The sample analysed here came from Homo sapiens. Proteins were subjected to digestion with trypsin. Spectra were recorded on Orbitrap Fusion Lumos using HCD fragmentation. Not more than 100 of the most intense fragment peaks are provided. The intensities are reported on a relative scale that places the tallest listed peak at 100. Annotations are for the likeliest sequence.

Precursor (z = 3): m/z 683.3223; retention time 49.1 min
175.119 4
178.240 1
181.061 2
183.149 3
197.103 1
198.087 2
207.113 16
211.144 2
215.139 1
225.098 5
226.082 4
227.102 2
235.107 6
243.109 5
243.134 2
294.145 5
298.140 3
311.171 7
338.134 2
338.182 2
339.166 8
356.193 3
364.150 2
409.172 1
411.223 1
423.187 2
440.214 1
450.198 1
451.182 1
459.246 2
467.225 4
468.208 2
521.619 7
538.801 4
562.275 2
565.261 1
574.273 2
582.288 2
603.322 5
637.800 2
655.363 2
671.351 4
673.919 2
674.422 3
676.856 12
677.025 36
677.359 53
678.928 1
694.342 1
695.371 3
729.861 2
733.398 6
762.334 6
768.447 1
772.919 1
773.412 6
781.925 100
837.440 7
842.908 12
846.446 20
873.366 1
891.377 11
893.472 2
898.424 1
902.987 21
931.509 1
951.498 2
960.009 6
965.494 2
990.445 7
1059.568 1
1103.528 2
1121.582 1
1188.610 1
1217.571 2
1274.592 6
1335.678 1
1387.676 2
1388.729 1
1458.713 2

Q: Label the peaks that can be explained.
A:
* 207.11 = a2
* 842.91 = y15^2
* 891.38 = y7
* 990.45 = y8
* 235.11 = b2
* 762.33 = y6
* 1274.59 = y11
* 175.12 = y1
* 1103.53 = y9
* 1387.68 = y12
* 459.25 = y3
* 637.80 = y11^2
* 1217.57 = y10
* 562.28 = y15^3
* 729.86 = y13^2
* 1458.71 = y13
* 574.27 = y4
* 364.15 = b3
* 898.42 = y16-H2O^2
* 694.34 = y12^2
* 873.37 = y7-H2O

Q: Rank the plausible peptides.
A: SFEPEALGNLVEGMDFHR - high, 99%